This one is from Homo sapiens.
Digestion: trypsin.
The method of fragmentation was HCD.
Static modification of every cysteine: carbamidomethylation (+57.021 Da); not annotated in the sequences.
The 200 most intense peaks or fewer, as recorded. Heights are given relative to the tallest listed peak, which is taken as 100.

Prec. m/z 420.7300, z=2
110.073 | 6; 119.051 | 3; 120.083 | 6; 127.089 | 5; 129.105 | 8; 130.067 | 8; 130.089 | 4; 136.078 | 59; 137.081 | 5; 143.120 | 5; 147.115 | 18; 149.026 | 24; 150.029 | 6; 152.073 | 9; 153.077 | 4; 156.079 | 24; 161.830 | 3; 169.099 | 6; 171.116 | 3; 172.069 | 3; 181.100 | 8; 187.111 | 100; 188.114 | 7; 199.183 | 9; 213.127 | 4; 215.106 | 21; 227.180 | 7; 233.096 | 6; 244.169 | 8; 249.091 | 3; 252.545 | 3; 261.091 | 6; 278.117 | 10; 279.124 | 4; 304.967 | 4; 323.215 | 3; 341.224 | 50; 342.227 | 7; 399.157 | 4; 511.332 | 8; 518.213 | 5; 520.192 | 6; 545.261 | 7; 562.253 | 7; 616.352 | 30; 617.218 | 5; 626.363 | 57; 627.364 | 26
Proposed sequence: DVDGLPPK
Confidence in the match: firm
Mods: none; Chemical formula: C37H61N9O13; Error: +7.8 ppm
Fragment matches: y1 +K 147.115, y2 +P 244.169, y3 +P 341.224, y5 +GL 511.332, y6 +D 626.363, b2 +DV 215.106, y1-18 129.105, y1-17 130.089, y3-18 323.215, a2 187.111, int(GL-28) 143.120, int(GL) 171.116, a2 isotope 188.114, y3 isotope 342.227, y6 isotope 627.364